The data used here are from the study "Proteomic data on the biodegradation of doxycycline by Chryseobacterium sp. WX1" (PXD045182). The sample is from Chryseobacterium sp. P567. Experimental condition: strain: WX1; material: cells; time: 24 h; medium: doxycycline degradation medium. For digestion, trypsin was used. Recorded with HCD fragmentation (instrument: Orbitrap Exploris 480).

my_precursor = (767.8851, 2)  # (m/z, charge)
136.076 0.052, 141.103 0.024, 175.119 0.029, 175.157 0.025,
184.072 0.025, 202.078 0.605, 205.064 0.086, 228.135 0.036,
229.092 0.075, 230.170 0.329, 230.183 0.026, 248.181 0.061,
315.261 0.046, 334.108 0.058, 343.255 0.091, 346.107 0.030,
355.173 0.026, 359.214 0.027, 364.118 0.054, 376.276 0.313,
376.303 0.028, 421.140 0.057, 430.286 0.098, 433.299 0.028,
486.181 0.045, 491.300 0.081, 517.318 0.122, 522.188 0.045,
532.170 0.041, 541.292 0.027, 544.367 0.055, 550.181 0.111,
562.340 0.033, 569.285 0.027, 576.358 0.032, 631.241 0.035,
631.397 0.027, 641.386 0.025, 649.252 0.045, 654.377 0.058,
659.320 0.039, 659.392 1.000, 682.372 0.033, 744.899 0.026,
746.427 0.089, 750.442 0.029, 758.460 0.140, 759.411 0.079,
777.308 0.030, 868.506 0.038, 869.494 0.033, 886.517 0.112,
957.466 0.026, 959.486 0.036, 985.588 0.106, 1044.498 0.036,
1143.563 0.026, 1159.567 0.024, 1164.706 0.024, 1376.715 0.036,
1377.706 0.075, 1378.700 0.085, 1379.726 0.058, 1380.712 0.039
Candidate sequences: {"DTM(+15.99)GEVQVPADK(+229.16)": 0.99}
PTMs: oxidation on M3 and a TMT 6/10/11-plex tag on K12
Formula: C61[13C]4H108N15[15N]O24S
Calculated monoisotopic mass: 1533.7548 Da
Precursor mass error: +0.6 ppm
Share of listed intensity explained: 55%
Backbone bonds with an ion: 9 of 11
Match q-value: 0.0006
Fragment annotation:
136.076 0.052 [n/a], 141.103 0.024 [n/a], 175.119 0.029 [n/a], 175.157 0.025 [n/a],
184.072 0.025 [n/a], 202.078 0.605 [n/a], 205.064 0.086 [int M(+15.99)G], 228.135 0.036 [int VQ],
229.092 0.075 [n/a], 230.170 0.329 [cleaved tag], 230.183 0.026 [n/a], 248.181 0.061 [n/a],
315.261 0.046 [n/a], 334.108 0.058 [int M(+15.99)GE], 343.255 0.091 [n/a], 346.107 0.030 [b3-H2O],
355.173 0.026 [n/a], 359.214 0.027 [n/a], 364.118 0.054 [b3], 376.276 0.313 [y1],
376.303 0.028 [n/a], 421.140 0.057 [b4], 430.286 0.098 [n/a], 433.299 0.028 [n/a],
486.181 0.045 [b5-CH4SO], 491.300 0.081 [y2], 517.318 0.122 [n/a], 522.188 0.045 [a5],
532.170 0.041 [b5-H2O], 541.292 0.027 [n/a], 544.367 0.055 [n/a], 550.181 0.111 [b5],
562.340 0.033 [y3], 569.285 0.027 [n/a], 576.358 0.032 [n/a], 631.241 0.035 [b6-H2O],
631.397 0.027 [n/a], 641.386 0.025 [y4-H2O], 649.252 0.045 [b6], 654.377 0.058 [n/a],
659.320 0.039 [n/a], 659.392 1.000 [y4], 682.372 0.033 [n/a], 744.899 0.026 [n/a],
746.427 0.089 [n/a], 750.442 0.029 [n/a], 758.460 0.140 [y5], 759.411 0.079 [n/a],
777.308 0.030 [b7], 868.506 0.038 [y6-H2O], 869.494 0.033 [y6-NH3], 886.517 0.112 [y6],
957.466 0.026 [n/a], 959.486 0.036 [n/a], 985.588 0.106 [y7], 1044.498 0.036 [n/a],
1143.563 0.026 [n/a], 1159.567 0.024 [n/a], 1164.706 0.024 [n/a], 1376.715 0.036 [n/a],
1377.706 0.075 [n/a], 1378.700 0.085 [n/a], 1379.726 0.058 [n/a], 1380.712 0.039 [n/a]